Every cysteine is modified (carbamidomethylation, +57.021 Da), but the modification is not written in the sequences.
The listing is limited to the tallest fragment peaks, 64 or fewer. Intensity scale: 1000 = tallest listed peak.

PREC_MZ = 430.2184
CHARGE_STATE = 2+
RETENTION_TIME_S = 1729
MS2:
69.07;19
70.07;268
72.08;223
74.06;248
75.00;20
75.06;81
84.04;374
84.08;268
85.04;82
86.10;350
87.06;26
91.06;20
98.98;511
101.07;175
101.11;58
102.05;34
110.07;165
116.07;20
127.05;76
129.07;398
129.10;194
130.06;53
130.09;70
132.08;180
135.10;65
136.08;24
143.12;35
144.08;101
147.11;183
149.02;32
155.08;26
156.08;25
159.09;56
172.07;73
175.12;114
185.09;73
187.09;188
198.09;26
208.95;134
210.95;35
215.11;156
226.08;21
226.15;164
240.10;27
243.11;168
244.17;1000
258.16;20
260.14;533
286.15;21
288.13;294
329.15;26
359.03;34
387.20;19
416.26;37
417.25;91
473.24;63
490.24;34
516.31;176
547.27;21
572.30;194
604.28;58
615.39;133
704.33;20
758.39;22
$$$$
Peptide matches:
1) TWVNDPK (confidence 0.99)
PTMs: none; Calculated monoisotopic mass: 858.4236 Da; Precursor mass error: -1.5 ppm; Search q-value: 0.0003; Taxon: Helicobacter pylori; Measured neutral mass: 858.422 Da
Ion assignments:
70.07	Imm-P
72.08	Imm-V
74.06	a1
84.08	Imm-K-NH3
87.06	Imm-N
101.11	Imm-K
129.10	y1-H2O
130.09	y1-NH3
147.11	y1
159.09	Imm-W
226.15	y2-H2O
244.17	y2
260.14	a2
288.13	b2
329.15	internal VND
387.20	b3
473.24	y4
572.30	y5
758.39	y6

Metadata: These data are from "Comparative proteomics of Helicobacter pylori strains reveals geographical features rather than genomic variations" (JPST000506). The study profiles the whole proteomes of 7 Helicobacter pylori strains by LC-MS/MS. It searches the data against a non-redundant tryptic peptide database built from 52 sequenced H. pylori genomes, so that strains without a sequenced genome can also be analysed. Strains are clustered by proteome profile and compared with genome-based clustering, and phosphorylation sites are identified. Sample details: organism: Helicobacter pylori. enzyme=trypsin.